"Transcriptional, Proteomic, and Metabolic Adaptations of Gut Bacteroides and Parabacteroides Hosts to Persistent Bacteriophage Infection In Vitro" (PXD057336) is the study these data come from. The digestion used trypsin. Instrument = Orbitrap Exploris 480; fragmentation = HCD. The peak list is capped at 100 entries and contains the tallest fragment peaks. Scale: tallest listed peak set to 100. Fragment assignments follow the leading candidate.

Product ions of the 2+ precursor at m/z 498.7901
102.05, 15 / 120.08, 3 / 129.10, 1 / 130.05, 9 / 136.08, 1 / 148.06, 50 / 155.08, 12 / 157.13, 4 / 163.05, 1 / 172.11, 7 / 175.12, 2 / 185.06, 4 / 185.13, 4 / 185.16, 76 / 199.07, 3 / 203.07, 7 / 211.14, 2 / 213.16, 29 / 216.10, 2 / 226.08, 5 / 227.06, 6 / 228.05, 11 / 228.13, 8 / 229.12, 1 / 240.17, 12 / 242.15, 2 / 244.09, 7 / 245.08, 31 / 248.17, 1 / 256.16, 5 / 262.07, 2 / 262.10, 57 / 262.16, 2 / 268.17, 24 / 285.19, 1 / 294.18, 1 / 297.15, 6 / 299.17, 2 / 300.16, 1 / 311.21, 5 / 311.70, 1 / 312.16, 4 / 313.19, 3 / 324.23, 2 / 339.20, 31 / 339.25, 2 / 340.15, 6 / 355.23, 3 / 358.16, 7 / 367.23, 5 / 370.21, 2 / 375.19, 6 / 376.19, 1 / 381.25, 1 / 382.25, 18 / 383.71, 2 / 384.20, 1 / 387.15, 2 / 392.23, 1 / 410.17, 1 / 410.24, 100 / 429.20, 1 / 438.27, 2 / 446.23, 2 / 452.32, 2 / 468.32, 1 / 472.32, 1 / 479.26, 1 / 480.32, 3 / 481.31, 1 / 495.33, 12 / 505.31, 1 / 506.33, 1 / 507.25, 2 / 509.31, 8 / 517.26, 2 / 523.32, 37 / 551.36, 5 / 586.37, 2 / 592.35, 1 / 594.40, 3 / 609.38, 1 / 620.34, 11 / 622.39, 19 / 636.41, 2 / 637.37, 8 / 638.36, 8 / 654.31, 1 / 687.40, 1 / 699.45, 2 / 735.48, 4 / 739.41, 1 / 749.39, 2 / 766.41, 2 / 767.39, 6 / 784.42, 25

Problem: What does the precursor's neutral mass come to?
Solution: M = (m/z − 1.00728) × 2 = 995.566 Da.

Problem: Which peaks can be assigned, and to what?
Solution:
148.06,y1
262.10,y2
375.19,y3
446.23,y4
517.26,y5
784.42,y8
213.16,b2
367.23,b4
480.32,b5
551.36,b6
622.39,b7
735.48,b8
130.05,y1-18
244.09,y2-18
245.08,y2-17
358.16,y3-17
429.20,y4-17
766.41,y8-18
767.39,y8-17
185.16,a2
452.32,a5
594.40,a7
155.08,int PG
157.13,int IA-28
185.13,int IA
211.14,int LP
228.13,int IN
242.15,int GIA
256.16,int IAA
268.17,int LPG
299.17,int AIN
313.19,int GIAA
339.20,int PGIA
370.21,int AAIN
381.25,int LPGI
410.24,int PGIAA
523.32,int PGIAAI
102.05,immonium E

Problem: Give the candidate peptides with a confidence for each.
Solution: VLPGIAAINE - near certain, 99%

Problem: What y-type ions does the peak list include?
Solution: y1, y2, y3, y4, y5 and y8.

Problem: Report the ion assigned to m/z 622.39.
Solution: m/z 622.39 represents b7, namely the first 7 residues (VLPGIAA), charge 1+.

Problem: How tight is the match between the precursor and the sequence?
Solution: Theoretical m/z 498.7898; mass error +0.5 ppm.

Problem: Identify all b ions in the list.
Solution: b2, b4, b5, b6, b7 and b8.